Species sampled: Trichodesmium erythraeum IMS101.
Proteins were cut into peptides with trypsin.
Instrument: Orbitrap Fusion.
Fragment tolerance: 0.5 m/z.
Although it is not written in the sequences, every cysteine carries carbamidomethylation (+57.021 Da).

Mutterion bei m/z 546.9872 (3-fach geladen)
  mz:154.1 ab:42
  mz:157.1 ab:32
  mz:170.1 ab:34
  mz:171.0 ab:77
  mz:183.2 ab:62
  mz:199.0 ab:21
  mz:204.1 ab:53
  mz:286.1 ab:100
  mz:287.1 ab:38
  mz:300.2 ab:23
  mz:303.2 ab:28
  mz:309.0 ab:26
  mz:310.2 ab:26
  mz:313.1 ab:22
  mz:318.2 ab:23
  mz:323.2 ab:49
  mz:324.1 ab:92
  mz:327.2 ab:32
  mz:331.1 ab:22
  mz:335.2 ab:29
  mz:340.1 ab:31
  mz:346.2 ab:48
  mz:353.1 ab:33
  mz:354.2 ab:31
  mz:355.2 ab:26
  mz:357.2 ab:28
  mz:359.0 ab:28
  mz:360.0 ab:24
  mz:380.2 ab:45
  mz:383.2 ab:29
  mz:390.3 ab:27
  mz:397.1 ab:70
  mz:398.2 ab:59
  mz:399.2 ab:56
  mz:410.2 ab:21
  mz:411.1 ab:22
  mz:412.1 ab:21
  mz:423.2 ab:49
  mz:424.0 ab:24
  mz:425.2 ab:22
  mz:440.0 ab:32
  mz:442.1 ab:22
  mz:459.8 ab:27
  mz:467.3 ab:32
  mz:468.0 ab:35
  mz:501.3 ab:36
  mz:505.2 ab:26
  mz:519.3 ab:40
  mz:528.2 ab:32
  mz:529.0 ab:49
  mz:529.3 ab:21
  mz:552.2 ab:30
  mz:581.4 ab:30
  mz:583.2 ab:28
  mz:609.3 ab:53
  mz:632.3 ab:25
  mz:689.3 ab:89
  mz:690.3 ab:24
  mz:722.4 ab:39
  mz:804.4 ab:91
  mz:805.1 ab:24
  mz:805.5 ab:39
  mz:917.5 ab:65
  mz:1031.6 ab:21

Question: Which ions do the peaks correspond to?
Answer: [(204.1, "y2 +GK"), (303.2, "y3 +V"), (390.3, "y4 +S"), (519.3, "y5 +E"), (632.3, "y6 +L"), (689.3, "y7 +G"), (804.4, "y8 +D"), (917.5, "y9 +I"), (286.1, "b2 +VW"), (609.3, "b5 +LPI"), (722.4, "b6 +I"), (690.3, "y7 isotope")]

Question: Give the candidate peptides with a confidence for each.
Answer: VWLPIIIDGLESVGK
Reliability: 0.99